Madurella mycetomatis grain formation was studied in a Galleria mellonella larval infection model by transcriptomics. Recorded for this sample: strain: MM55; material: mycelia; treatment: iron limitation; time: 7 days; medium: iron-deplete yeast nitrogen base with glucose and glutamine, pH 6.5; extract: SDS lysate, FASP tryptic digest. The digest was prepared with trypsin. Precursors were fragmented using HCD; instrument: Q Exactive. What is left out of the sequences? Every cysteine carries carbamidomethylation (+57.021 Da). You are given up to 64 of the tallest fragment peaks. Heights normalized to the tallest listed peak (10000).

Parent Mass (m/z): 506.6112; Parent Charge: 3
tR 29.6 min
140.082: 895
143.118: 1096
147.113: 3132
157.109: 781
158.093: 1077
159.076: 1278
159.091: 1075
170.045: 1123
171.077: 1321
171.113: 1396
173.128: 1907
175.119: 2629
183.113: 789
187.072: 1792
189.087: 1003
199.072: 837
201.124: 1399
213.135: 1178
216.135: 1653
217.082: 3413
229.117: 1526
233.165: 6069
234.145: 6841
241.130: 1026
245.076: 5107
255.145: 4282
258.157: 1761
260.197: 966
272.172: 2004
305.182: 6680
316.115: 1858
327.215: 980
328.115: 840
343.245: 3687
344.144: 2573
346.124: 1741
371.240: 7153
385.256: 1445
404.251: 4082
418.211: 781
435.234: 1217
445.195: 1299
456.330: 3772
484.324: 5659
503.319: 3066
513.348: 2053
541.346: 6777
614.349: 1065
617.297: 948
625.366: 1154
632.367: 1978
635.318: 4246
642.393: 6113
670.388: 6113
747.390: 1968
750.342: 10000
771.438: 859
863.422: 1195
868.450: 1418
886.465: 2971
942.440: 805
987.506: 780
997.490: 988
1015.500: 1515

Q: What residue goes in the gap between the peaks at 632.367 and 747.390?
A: Gap: 115.023 | Match: aspartate (D) | Residue mass: 115.027

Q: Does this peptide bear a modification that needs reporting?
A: None to report.

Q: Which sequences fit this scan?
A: RTLLGETDEVVASK (confidence 0.99)

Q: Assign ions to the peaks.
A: {"371.240": "b3", "234.145": "y2", "541.346": "b5", "305.182": "y3", "642.393": "a6", "670.388": "b6", "484.324": "b4", "245.076": "internal DE", "404.251": "y4", "456.330": "a4", "343.245": "a3", "217.082": "internal TD", "147.113": "y1", "503.319": "y5", "886.465": "b8", "344.144": "internal DEV", "513.348": "a5", "632.367": "y6", "747.390": "y7", "187.072": "internal GE", "258.157": "b2", "346.124": "internal ETD", "216.135": "y2-H2O", "229.117": "internal EV", "1015.500": "b9", "868.450": "b8-H2O", "201.124": "internal EV-CO", "171.113": "internal LG", "445.195": "internal TDEV", "159.076": "internal AS", "143.118": "internal LG-CO", "614.349": "y6-H2O", "241.130": "b2-NH3", "189.087": "internal TD-CO", "997.490": "b9-H2O", "771.438": "b7", "328.115": "internal ETD-H2O", "199.072": "internal TD-H2O", "987.506": "a9"}